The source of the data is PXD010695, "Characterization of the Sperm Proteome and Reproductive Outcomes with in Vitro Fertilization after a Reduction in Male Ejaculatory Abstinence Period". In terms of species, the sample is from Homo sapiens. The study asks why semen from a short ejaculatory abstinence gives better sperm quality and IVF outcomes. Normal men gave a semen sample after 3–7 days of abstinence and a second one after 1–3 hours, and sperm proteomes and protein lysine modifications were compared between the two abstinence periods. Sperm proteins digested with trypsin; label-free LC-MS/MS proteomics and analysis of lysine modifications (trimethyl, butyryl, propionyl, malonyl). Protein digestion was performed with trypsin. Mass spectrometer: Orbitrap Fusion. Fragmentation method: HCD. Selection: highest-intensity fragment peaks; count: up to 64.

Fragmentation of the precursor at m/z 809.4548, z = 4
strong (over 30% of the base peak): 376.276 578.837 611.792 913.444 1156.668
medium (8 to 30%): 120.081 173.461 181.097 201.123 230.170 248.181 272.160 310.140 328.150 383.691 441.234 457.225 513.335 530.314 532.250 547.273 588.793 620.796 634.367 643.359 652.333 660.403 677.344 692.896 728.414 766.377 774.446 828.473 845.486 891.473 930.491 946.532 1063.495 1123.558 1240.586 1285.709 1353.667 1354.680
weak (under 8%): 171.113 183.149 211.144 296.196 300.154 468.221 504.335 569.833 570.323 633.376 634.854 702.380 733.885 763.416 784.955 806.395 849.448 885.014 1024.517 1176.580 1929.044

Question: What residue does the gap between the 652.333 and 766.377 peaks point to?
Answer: Between the peaks lies a gap of 114.044, matching asparagine (N), for which the residue mass is 114.043.

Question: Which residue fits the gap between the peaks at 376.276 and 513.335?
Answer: The peaks are 137.059 apart, matching histidine (H) with residue mass 137.059.

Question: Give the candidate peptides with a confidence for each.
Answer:
* [+229.1629]-M[+15.9949]FQNFPTELLLSLAVEPLTANFHK[+229.1629] | 0.90

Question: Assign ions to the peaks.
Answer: imm. F at 120.081; internal AV at 171.113; internal PL-CO at 183.149; internal LS at 201.123; internal PL at 211.144; tag ion at 230.170; internal SLA at 272.160; internal AVE at 300.154; internal PTE-H2O at 310.140; internal PTE at 328.150; y1 at 376.276; internal PTEL at 441.234; y2 at 513.335; y7++ at 530.314; y8-H2O++ at 569.833; y8-NH3++ at 570.323; y8++ at 578.837; y9++ at 643.359; b3 at 652.333; y3 at 660.403; y10++ at 692.896; b4-CH4SO at 702.380; y11++ at 728.414; b4 at 766.377; y4 at 774.446; y12++ at 784.955; y13++ at 828.473; y5 at 845.486; b5-CH4SO at 849.448; y14++ at 885.014; b5 at 913.444; y6 at 946.532; y8 at 1156.668; b8 at 1240.586; y9 at 1285.709; b9 at 1353.667; b9 isotope at 1354.680

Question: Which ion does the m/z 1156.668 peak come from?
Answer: Ion y8 is the peak at m/z 1156.668: the last 8 residues (PLTANFHK), charge 1+.